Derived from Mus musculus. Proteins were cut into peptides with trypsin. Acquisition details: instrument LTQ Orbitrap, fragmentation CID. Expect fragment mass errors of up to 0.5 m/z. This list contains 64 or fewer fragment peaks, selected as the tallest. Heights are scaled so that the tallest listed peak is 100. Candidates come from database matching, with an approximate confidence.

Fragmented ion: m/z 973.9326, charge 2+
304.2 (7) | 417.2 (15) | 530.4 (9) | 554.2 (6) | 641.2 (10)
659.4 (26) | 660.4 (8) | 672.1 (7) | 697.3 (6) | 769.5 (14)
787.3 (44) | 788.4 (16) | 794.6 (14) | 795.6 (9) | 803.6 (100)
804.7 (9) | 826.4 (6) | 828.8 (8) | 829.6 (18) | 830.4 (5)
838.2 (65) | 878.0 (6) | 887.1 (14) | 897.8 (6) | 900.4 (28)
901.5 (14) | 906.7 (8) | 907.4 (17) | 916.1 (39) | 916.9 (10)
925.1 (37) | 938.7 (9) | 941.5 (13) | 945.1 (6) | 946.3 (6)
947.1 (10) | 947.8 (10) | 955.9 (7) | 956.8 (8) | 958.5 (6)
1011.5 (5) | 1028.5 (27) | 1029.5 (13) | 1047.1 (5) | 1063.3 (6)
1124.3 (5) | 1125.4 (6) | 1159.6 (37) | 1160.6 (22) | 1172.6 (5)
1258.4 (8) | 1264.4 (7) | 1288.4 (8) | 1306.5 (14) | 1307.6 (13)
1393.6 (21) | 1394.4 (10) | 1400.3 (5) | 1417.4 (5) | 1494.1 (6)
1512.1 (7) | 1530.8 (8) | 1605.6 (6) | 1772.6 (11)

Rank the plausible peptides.
SSS(ph)PDSFMQLQELLER
Match confidence: 90%
Runners-up: SS(ph)SPDSFMQLQELLER 5%

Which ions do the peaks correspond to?
y2 = 304.2; y3 = 417.2; y4 = 530.4; b5 = 554.2; b6 = 641.2; y5 = 659.4; y5+i = 660.4; y11^2 = 697.3; y6 = 787.3; y13-H2O^2 = 794.6; y13^2 = 803.6; y14-H3PO4^2 = 838.2; y14-H2O^2 = 878.0; y14^2 = 887.1; y7 = 900.4; y7+i = 901.5; precursor-H3PO4^2 = 925.1; y8-NH3 = 1011.5; y8 = 1028.5; y8+i = 1029.5; b9 = 1047.1; y9 = 1159.6; y9+i = 1160.6; b11 = 1288.4; y10 = 1306.5; y10+i = 1307.6; y11 = 1393.6; y11+i = 1394.4; b12-NH3 = 1400.3; b12 = 1417.4; b13 = 1530.8; y13 = 1605.6; b15 or y14 = 1772.6

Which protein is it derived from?
BEN domain containing 2 (Bend2, A0A140LIQ5), residues 110 to 125.

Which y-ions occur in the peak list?
y2, y3, y4, y5, y6, y7, y8, y9, y10, y11, y13 and y14.

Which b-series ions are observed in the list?
b5, b6, b9, b11, b12 and b13.